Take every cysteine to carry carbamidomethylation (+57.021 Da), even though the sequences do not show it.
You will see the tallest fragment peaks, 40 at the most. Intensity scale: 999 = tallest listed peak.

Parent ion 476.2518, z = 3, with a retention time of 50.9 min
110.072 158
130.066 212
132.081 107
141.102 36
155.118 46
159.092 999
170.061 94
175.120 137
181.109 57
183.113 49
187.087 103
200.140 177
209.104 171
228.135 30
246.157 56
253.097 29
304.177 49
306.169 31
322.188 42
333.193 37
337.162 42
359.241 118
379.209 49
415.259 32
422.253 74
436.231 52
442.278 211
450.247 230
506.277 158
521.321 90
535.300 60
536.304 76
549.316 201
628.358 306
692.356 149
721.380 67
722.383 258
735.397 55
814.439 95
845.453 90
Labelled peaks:
* 175.120 = y1
* 246.157 = y2
* 359.241 = y3
* 506.277 = y4
* 692.356 = y5
* 209.104 = b2
* 322.188 = b3
* 379.209 = b4
* 450.247 = b5
* 549.316 = b6
* 735.397 = b7
* 442.278 = y4-CH4SO
* 628.358 = y5-CH4SO
* 814.439 = y6-CH4SO
* 304.177 = b3-H2O
* 181.109 = a2
* 422.253 = a5
* 521.321 = a6
* 228.135 = GAV internal
* 110.072 = H immonium
* 159.092 = W immonium
ID: HAIGAVWWM[+15.9949]LAR
Conf.: high, 99%
Elemental formula: C67H99N19O14S; Monoisotopic mass: 1425.7340 Da; Intensity explained: 68%; Bond coverage: 10 of 11; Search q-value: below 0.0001; Neutral mass: 1425.734 Da; Residues whose order the peaks leave open: H1-A2

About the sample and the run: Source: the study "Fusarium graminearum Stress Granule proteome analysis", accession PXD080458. The sample material stems from Fusarium graminearum. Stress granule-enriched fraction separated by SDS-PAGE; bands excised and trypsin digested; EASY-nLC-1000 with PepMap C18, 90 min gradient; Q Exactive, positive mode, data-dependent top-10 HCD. Experimental condition: extract: stress granule-enriched fraction. The protease here was trypsin. The spectra were recorded on Q Exactive.